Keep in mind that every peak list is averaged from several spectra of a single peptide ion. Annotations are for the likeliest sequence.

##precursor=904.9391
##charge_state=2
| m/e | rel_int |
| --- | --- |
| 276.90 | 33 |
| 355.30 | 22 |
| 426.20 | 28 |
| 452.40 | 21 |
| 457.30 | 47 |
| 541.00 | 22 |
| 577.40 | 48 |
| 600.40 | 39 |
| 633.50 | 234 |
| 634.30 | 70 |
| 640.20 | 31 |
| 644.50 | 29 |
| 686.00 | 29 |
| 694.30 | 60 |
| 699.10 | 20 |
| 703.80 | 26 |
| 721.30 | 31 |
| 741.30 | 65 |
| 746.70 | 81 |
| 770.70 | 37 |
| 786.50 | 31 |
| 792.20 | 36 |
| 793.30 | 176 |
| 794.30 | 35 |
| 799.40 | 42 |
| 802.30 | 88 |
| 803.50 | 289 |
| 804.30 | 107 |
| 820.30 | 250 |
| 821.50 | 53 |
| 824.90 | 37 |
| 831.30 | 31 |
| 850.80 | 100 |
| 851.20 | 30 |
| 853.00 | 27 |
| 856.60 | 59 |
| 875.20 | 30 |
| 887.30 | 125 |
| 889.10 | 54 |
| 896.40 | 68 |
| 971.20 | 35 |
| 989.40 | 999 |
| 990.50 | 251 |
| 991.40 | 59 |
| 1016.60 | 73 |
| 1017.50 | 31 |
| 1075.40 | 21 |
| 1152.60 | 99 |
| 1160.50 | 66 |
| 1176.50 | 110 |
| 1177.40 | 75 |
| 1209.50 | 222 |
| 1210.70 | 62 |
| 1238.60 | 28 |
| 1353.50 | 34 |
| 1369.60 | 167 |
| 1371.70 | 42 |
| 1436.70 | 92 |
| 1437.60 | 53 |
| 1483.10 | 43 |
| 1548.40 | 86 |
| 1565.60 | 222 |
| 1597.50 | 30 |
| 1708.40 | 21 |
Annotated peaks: y5 = 633.50, y6 = 793.30, y8 = 989.40, y9 = 1152.60, y10 = 1209.50, y11 = 1369.60, b5 = 600.40, b7 = 820.30, b9 = 1016.60, b10 = 1176.50, b12 = 1436.70, b13 = 1565.60, b6-17 = 640.20, b7-18 = 802.30, b7-17 = 803.50, y6+i = 794.30, y8+i = 990.50, b9+i = 1017.50, b10+i = 1177.40, y10+i = 1210.70, b12+i = 1437.60
Interpretation: LVNLC(cam)GYPVC(cam)PYEPK
How sure: 99%
Runners-up: none
Chemical formula: C82H125N19O23S2; Calculated mass: 1807.8637 Da; Source protein: Putative RNA polymerase II subunit B1 CTD phosphatase rtr1 (SPAC23A1.16c, O42853)

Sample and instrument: Sample organism: Schizosaccharomyces pombe. Fragmentation | CID. Low-resolution MS/MS; allow 0.5 m/z on fragment masses.